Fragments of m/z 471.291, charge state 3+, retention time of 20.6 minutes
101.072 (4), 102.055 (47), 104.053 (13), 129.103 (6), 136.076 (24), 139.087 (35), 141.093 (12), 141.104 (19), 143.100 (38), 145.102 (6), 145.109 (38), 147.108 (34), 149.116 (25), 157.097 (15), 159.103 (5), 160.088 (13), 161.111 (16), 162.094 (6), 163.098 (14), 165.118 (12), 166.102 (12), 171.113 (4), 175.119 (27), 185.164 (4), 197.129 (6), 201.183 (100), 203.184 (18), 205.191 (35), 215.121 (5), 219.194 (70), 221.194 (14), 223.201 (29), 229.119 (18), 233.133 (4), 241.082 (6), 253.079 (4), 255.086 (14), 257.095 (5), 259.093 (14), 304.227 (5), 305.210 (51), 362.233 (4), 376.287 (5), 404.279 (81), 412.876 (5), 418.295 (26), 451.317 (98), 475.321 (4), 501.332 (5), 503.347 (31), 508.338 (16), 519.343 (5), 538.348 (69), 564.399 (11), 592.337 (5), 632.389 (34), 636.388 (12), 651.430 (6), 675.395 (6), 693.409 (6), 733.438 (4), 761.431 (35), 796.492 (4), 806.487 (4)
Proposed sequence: [+304.2054]-VVEEISK[+304.2054] [99%]
PTMs: an iTRAQ 8-plex tag on the N-terminus and an iTRAQ 8-plex tag on K7; Calculated mass: 1410.8544 Da; Organism: Acanthochromis polyacanthus
Peak identities: 451.317 y1; 404.279 b1; 538.348 y2; 305.210 intact tag; 102.055 immonium E; 761.431 b4; 632.389 b3; 503.347 b2; 651.430 y3; 376.287 a1; 733.438 a4

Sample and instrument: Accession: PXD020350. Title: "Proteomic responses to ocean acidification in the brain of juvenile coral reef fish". Sample source (organism): Acanthochromis polyacanthus. Proteins were digested with trypsin. What were the spectra measured on? Q Exactive HF.